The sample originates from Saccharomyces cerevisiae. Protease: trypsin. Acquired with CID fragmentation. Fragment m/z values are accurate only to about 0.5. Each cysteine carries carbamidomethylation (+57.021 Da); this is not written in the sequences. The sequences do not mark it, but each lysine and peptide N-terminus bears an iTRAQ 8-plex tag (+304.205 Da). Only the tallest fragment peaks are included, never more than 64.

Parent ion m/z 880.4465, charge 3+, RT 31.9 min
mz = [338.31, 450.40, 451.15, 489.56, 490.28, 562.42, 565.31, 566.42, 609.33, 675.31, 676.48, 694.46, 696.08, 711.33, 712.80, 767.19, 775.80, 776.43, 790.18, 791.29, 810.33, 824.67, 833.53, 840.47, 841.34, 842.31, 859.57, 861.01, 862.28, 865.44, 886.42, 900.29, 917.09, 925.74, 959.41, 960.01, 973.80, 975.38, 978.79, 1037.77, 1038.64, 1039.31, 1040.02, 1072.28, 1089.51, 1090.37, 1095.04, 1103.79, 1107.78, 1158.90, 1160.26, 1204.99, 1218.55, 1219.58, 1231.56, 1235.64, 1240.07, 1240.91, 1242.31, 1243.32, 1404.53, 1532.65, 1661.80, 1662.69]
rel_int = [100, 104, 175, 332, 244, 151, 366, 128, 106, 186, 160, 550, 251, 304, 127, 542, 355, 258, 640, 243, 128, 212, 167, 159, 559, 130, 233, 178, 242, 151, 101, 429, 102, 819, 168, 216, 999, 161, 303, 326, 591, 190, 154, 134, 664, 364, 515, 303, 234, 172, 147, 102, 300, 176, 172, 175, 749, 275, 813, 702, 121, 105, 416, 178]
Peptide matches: {"EQIDALDEWQEHFENK": "firm"}
Modified residues: only the fixed ones
Precursor neutral mass: 2638.318 Da
Stretches of unproven order: A5-L6
Peak identities: 451.15: y1, 565.31: y2, 694.46: y3, 841.34: y4, 1235.64: y7, 711.33: y8²⁺, 775.80: y9²⁺, 833.53: y10²⁺, 925.74: y12²⁺, 1039.31: y14²⁺, 1103.79: y15²⁺, 562.42: b2, 675.31: b3, 338.31: b3²⁺, 790.18: b4, 1089.51: b7, 1218.55: b8, 1404.53: b9, 1532.65: b10, 767.19: b10²⁺, 1661.80: b11, 900.29: b12²⁺, 973.80: b13²⁺, 1037.77: b14²⁺, 1095.04: b15²⁺, 566.42: y2 iso1, 791.29: b4 iso1, 842.31: y4 iso1, 1090.37: b7 iso1, 1219.58: b8 iso1, 1662.69: b11 iso1